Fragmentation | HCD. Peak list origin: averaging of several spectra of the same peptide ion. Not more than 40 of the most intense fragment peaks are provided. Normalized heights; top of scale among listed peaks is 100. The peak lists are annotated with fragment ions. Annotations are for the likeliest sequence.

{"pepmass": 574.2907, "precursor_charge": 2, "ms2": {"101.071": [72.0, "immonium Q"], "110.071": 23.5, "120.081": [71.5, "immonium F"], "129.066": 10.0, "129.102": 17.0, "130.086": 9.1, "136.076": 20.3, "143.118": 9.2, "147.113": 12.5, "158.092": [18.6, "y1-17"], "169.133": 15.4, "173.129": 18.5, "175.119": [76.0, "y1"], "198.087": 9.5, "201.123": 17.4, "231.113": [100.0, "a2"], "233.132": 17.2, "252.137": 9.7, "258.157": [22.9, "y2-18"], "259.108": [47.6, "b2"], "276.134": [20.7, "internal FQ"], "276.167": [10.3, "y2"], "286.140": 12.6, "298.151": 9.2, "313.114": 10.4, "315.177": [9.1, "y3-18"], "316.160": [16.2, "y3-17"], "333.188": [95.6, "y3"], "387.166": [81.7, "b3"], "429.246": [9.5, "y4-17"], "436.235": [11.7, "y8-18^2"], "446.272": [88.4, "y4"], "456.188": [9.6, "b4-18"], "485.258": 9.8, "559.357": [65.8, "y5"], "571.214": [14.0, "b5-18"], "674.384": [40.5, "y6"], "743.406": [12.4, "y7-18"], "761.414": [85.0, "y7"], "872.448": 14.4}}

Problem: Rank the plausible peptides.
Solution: Q(-17.03)FQSDILGTR, firm

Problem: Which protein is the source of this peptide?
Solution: Glycerol kinase (glpK, P0A6F3), residues 421 to 430.

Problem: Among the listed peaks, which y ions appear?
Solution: y1, y2, y3, y4, y5, y6 and y7.